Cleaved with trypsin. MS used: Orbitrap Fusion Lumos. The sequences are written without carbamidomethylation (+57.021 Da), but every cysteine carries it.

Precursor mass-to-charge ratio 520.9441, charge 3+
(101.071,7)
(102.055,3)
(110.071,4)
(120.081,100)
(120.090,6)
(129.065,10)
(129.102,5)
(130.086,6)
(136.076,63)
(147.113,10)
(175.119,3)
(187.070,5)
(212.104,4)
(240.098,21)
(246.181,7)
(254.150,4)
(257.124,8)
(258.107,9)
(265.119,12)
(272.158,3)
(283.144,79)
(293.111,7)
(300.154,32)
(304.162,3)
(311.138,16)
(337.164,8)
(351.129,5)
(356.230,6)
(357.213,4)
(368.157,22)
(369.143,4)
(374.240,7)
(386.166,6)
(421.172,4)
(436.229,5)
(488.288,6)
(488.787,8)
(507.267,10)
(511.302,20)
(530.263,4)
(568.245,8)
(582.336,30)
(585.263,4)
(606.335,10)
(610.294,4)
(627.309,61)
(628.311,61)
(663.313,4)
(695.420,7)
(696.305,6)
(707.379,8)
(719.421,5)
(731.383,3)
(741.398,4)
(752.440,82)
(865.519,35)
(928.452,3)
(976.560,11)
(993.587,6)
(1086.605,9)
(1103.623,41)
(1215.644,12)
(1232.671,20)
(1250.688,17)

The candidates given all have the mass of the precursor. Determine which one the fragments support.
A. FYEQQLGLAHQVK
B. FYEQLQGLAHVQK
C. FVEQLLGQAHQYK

Result: A, FYEQQLGLAHQVK. Match counts for b and y ions: 14 for A, 11 for B and 2 for C.

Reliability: very high
Fragment annotation: 147.11: y1, 246.18: y2, 374.24: y3, 511.30: y4, 582.34: y5, 695.42: y6, 752.44: y7, 865.52: y8, 993.59: y9, 1250.69: y11, 707.38: y12++, 311.14: b2, 568.25: b4, 696.31: b5, 129.10: y1-H2O, 130.09: y1-NH3, 356.23: y3-H2O, 357.21: y3-NH3, 976.56: y9-NH3, 488.79: y9-NH3++, 1232.67: y11-H2O, 283.14: a2, 240.10: internal EQ-H2O, 257.12: internal QQ, 258.11: internal EQ, 265.12: internal YE-CO, 293.11: internal YE, 337.16: internal AHQ, 368.16: internal EQQ-H2O, 386.17: internal EQQ, 421.17: internal YEQ, 436.23: internal AHQV, 101.07: immonium Q, 102.06: immonium E, 110.07: immonium H, 120.08: immonium F, 136.08: immonium Y